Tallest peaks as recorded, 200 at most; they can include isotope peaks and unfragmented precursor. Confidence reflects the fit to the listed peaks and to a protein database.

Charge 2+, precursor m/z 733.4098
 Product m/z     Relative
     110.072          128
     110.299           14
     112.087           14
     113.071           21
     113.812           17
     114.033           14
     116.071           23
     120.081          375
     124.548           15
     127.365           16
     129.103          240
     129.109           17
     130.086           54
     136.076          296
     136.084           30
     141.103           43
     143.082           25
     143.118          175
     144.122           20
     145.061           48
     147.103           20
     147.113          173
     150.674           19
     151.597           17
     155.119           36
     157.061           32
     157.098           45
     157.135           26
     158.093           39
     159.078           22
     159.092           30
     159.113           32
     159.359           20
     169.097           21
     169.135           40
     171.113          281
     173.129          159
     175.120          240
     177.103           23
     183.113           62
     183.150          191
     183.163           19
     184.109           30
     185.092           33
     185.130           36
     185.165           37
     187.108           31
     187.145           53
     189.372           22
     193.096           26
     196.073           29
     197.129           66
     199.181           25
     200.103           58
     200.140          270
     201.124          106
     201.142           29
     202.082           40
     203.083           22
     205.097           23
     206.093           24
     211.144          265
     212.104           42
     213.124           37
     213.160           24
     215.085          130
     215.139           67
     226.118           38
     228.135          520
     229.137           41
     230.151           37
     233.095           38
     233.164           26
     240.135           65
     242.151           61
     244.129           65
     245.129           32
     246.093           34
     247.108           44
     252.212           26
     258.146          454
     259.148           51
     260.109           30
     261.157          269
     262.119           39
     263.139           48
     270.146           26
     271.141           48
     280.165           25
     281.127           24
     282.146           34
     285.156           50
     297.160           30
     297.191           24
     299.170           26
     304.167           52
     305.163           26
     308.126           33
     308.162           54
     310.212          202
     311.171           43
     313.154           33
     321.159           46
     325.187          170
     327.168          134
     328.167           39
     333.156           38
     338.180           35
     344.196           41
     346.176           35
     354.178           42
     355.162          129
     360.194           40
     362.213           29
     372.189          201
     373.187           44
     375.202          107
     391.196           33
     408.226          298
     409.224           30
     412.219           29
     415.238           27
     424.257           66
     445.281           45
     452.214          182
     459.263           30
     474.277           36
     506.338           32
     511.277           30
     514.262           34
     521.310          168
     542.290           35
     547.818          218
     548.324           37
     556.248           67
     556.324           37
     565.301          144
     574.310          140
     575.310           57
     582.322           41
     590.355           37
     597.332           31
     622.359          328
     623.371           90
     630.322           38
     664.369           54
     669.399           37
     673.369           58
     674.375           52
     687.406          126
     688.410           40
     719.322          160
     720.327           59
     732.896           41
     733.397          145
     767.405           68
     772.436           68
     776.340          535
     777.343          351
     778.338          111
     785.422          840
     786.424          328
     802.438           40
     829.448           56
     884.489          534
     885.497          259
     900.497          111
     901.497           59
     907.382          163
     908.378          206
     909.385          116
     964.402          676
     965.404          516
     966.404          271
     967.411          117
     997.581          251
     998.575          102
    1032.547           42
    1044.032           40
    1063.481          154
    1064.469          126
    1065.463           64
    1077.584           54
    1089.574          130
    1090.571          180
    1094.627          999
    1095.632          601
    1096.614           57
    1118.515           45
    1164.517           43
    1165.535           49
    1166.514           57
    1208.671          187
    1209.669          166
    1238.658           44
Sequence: SAVNPLVYTLFNK, probability 99%
Mods: none | Elemental formula: C69H108N16O19 | Calculated monoisotopic mass: 1464.7977 Da | Matched intensity: 51% | Bond coverage: 11 of 12 | From protein: 5-hydroxytryptamine receptor 2A (HTR2A, P28223) | Taxon: Homo sapiens | Neutral mass: 1464.805 Da | Order not shown by the fragments: S1-A2
Fragment matches:
147.113,y1+
261.157,y2+
408.226,y3+
521.310,y4+
622.359,y5+
785.422,y6+
884.489,y7+
997.581,y8+
1094.627,y9+
547.818,y9++
1208.671,y10+
159.078,b2+
258.146,b3+
372.189,b4+
582.322,b6+
129.103,y1-H2O+
130.086,y1-NH3+
244.129,y2-NH3+
391.196,y3-NH3+
767.405,y6-H2O+
240.135,b3-H2O+
354.178,b4-H2O+
355.162,b4-NH3+
452.214,b5-NH3+
565.301,b6-NH3+
664.369,b7-NH3+
230.151,a3+
344.196,a4+
143.118,int(AV-CO)
171.113,int(AV)
183.150,int(PL-CO)
184.109,int(NP-CO)
185.165,int(LV-CO)
187.145,int(TL-CO)
197.129,int(TL-H2O)
211.144,int(PL)
212.104,int(NP)
213.160,int(LV)
215.139,int(TL)
262.119,int(FN)
263.139,int(VY)
285.156,int(AVN)
310.212,int(PLV)
311.171,int(VNP)
325.187,int(NPL)
375.202,int(LFN)
424.257,int(VNPL)
687.406,int(PLVYTL)
120.081,F immonium
136.076,Y immonium
144.122,int(AV-CO) 13C
259.148,b3+ 13C
548.324,y9++ 13C
688.410,int(PLVYTL) 13C
786.424,y6+ 13C
885.497,y7+ 13C
1095.632,y9+ 13C
1209.669,y10+ 13C

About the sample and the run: The sample analysed here came from Homo sapiens. Precursors were fragmented using HCD.